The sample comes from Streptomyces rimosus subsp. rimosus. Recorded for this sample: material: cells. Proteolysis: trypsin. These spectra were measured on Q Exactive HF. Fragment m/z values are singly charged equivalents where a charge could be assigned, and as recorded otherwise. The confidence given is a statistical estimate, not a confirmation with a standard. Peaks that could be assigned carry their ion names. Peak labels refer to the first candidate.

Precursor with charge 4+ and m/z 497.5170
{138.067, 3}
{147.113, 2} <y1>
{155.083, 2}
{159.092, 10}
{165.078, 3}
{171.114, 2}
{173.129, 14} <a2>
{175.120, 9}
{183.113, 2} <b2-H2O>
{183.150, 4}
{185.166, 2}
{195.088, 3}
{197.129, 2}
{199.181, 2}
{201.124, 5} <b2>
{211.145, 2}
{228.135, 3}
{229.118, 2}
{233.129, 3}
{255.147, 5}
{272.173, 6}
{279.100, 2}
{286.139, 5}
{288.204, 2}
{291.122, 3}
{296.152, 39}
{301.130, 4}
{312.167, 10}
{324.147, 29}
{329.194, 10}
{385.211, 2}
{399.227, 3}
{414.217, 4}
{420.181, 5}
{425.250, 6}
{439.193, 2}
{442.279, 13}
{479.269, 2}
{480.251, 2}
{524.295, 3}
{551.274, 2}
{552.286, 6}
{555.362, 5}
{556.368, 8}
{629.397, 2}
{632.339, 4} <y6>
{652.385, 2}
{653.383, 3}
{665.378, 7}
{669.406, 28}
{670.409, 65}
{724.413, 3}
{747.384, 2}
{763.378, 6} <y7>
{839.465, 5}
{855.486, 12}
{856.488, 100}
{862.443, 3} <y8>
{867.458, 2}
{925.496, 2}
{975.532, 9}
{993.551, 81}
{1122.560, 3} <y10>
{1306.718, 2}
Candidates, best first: {"SIPLFGHLPYVMGEGNKK": 0.90}
Mods: none; Molecular formula: C92H143N23O24S; Theoretical neutral mass: 1986.0397 Da; Organism: Streptomyces rimosus; Neutral mass: 1986.039 Da; Stretches of unproven order: S1-I2, P3-L8, P9-Y10, G13-K17